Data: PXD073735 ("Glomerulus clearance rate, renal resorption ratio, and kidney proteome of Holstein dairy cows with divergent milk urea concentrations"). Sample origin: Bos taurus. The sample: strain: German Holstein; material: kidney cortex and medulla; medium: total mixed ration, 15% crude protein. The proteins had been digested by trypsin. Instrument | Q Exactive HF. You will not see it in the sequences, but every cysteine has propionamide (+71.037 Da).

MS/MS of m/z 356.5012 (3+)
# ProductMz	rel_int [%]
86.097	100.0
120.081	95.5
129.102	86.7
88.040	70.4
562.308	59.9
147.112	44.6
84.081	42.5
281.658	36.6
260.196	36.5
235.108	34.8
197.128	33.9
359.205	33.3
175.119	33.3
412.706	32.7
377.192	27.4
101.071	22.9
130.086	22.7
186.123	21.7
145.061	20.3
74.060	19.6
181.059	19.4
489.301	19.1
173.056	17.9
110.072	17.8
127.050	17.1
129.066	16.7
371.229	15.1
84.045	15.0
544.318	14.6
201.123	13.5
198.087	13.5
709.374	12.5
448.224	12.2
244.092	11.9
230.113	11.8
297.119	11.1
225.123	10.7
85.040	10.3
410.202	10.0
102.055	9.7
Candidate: DGADFGKW(+15.99)R
ID confidence: 0.75
Not ruled out: something else [0.25]
Observed mass: 1066.482 Da
Fragment assignments: 120.081 immonium F, 88.040 a1, 562.308 y4, 84.081 immonium K-NH3, 281.658 y4 2+, 175.119 y1, 412.706 y6 2+, 377.192 y2, 145.061 a2, 173.056 b2, 709.374 y5, 448.224 y7 2+, 244.092 b3